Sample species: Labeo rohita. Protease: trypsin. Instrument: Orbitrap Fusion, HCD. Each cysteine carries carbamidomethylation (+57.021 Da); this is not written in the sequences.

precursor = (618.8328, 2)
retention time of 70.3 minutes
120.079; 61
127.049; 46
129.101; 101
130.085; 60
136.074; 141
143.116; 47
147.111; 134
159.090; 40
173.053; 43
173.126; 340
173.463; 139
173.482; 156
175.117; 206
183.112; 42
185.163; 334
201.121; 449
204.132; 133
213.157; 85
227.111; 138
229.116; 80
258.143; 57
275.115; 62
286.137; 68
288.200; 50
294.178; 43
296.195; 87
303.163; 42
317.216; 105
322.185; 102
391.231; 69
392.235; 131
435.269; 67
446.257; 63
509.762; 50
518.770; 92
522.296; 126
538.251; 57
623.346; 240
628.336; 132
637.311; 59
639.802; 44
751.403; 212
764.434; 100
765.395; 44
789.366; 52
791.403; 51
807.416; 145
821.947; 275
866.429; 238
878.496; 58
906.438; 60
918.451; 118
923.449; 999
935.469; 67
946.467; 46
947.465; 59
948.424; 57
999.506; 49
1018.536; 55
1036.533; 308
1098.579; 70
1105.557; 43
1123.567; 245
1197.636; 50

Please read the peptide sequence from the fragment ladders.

The neutral mass is 1235.651 Da for the 2+ precursor at m/z 618.8328.

Here is the y series, read from the C-terminus and starting from water plus a proton (19.018):
y1 175.117: +156.099 = R
y2 322.185: +147.068 = F
y3 435.269: +113.084 = L/I
y4 522.296: +87.027 = S
y5 623.346: +101.050 = T
y6 751.403: +128.057 = Q
y7 866.429: +115.026 = D
y8 923.449: +57.020 = G
y9 1036.533: +113.084 = L/I
y10 1123.567: +87.034 = S
From the final y ion to the whole peptide (MH+): 113.09 = L/I

The match is the peptide LSLGDQTSIFR. Its calculated mass is 1235.651 Da. Note that the steps do not separate L from I.

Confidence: near certain
Peak identities:
175.117 y1
322.185 y2
435.269 y3
522.296 y4
623.346 y5
751.403 y6
866.429 y7
923.449 y8
1036.533 y9
518.770 y9(2+)
1123.567 y10
201.121 b2
509.762 y9-H2O(2+)
1105.557 y10-H2O
183.112 b2-H2O
296.195 b3-H2O
173.126 a2
173.053 internal GD
258.143 internal SLG
286.137 internal LGD
120.079 immonium F